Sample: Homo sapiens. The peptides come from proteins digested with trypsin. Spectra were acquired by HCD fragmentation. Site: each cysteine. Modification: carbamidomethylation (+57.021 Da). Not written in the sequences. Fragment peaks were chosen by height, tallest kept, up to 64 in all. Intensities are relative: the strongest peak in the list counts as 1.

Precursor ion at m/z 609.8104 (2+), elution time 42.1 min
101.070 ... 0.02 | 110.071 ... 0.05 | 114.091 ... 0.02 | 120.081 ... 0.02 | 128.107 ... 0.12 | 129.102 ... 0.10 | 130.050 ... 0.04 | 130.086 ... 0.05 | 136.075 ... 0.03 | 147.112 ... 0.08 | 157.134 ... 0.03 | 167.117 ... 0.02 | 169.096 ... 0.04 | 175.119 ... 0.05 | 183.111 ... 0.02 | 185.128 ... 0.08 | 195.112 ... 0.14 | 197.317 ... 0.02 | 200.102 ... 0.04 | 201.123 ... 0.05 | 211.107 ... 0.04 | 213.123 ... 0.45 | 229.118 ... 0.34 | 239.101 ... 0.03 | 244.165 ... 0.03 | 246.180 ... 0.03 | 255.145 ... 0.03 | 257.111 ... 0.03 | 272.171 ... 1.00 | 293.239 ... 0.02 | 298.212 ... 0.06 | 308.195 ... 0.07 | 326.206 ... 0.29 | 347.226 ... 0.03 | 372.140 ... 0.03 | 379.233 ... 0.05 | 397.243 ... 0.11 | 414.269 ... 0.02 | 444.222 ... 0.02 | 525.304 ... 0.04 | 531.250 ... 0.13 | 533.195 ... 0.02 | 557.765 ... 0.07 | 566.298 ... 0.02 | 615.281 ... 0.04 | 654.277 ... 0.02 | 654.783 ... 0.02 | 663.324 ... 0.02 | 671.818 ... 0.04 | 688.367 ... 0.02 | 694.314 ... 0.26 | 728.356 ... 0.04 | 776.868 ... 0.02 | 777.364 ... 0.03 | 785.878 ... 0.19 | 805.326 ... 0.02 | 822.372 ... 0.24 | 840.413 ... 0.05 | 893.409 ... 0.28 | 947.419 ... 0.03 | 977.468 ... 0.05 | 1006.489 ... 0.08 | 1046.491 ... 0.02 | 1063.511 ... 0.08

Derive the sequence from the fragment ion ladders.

Precursor: m/z 609.8104; charge: 2+; neutral mass: 1217.606 Da.

Series: y; read from: C-terminus; start: water plus a proton (19.018):
y1 175.119: +156.101 = R
y2 272.171: +97.052 = P
y4 444.222: +172.051 = a gap, perhaps D + G
y5 531.250: +87.028 = S
y6 694.314: +163.064 = Y
y7 822.372: +128.058 = Q
y8 893.409: +71.037 = A
y9 1006.489: +113.080 = L/I
y10 1063.511: +57.022 = G
Remaining mass between the last y ion and MH+: 155.10 = L/I with the terminal +42.01

b series (read from the N-terminus; start 1.007, a proton):
b? 213.123: +212.116 = an unread stretch
b? 326.206: +113.083 = L/I
b? 397.243: +71.037 = A
b? 525.304: +128.061 = Q
b? 688.367: +163.063 = Y

Combined: [+42.0106]-LGLAQYS(172.051 Da)PR. These steps give only the mass of each gap. I and L are not distinguished.

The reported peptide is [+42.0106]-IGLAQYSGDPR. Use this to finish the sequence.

- GD: calculated 172.048, observed 172.051
Total: 1217.604 Da calculated, 1217.606 Da from the precursor.

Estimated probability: 0.99
Ion assignments:
mz,ion
175.119,y1
272.171,y2
444.222,y4
531.250,y5
694.314,y6
822.372,y7
893.409,y8
1006.489,y9
1063.511,y10
213.123,b2
326.206,b3
397.243,b4
525.304,b5
688.367,b6
255.145,y2-NH3
1046.491,y10-NH3
195.112,b2-H2O
308.195,b3-H2O
379.233,b4-H2O
128.107,a1
185.128,a2
298.212,a3
200.102,int AQ
101.070,imm(Q)
136.075,imm(Y)